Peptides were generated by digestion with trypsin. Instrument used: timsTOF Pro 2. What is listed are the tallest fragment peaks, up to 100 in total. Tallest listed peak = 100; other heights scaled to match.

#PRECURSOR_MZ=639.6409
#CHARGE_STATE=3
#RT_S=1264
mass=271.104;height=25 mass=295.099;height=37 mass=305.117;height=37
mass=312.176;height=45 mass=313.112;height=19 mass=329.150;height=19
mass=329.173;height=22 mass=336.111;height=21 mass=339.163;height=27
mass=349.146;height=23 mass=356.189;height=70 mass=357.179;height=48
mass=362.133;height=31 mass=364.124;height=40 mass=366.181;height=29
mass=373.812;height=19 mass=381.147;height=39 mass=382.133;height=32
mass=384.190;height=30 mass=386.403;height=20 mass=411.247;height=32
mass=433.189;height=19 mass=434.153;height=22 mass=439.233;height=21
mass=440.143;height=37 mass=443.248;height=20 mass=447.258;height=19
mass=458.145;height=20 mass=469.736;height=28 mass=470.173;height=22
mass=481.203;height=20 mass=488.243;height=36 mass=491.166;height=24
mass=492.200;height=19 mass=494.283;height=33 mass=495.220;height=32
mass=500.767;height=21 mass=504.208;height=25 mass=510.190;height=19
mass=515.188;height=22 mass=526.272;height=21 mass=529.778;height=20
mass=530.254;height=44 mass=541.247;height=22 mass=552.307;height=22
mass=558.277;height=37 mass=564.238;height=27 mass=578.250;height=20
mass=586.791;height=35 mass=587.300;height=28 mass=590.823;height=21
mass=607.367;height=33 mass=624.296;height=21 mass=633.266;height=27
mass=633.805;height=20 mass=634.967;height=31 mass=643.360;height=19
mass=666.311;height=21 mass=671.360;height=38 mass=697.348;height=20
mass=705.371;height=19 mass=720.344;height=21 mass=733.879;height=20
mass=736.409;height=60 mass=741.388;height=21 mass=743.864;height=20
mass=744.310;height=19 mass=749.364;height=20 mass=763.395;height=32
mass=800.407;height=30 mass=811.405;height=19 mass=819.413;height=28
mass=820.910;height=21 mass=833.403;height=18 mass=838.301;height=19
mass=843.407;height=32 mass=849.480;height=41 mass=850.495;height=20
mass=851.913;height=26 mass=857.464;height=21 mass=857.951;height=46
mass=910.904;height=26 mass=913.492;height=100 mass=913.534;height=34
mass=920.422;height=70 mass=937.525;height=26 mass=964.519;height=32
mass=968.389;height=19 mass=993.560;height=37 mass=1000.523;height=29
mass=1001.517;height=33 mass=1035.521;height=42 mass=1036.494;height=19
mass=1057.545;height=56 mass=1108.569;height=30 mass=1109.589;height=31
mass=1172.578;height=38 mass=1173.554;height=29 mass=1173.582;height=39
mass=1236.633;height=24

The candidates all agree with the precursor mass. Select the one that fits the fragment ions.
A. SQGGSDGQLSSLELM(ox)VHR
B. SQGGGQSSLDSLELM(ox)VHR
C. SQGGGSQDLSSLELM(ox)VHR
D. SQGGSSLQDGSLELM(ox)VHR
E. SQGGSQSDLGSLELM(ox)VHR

D, i.e. SQGGSSLQDGSLELM(ox)VHR. Counting the matched b and y ions gives 8 for A, 8 for B, 8 for C, 12 for D and 9 for E.

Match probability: 99%
Matched peaks: 312.176 y2 | 411.247 y3 | 558.277 y4 | 671.360 y5 | 800.407 y6 | 913.492 y7 | 1000.523 y8 | 500.767 y8++ | 1057.545 y9 | 1172.578 y10 | 586.791 y10++ | 504.208 b6 | 494.283 y4-CH4SO | 541.247 y4-NH3 | 607.367 y5-CH4SO | 736.409 y6-CH4SO | 1108.569 y10-CH4SO | 1236.633 y11-CH4SO | 313.112 b4-NH3 | 1001.517 y8 isotope | 1173.582 y10 isotope